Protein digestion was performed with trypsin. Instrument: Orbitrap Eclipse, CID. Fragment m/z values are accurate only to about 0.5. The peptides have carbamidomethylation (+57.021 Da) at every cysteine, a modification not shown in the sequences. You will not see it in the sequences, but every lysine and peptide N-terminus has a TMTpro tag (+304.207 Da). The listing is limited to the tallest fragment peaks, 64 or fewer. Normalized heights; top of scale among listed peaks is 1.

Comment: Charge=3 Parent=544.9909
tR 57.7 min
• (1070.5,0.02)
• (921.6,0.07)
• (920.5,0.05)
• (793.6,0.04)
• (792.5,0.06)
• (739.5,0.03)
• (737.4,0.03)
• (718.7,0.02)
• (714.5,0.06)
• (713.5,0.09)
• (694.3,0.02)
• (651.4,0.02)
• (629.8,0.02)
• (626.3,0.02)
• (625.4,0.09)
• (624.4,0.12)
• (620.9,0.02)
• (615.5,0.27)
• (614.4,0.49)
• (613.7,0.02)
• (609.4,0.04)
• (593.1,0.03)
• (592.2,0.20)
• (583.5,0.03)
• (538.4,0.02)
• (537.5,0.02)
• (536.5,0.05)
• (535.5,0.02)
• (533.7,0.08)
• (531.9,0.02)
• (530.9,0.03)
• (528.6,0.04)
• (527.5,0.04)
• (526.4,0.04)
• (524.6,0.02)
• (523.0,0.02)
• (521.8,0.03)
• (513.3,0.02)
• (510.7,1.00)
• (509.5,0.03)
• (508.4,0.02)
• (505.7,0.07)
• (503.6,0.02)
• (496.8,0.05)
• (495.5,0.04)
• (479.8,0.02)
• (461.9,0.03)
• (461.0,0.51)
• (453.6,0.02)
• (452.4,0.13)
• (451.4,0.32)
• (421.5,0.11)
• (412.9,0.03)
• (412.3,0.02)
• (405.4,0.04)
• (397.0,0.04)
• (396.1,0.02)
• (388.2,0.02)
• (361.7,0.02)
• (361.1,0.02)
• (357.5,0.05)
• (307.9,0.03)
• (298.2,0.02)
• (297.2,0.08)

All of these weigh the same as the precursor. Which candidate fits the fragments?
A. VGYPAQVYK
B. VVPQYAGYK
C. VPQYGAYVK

A fits best.

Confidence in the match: 99%
Peaks accounted for:
y4 2+	421.5
y1	451.4
y1 isotope	452.4
b6 2+	461.0
b7 2+	510.7
b8 2+	592.2
y2	614.4
b3	624.4
y3	713.5
b5	792.5
b6	920.5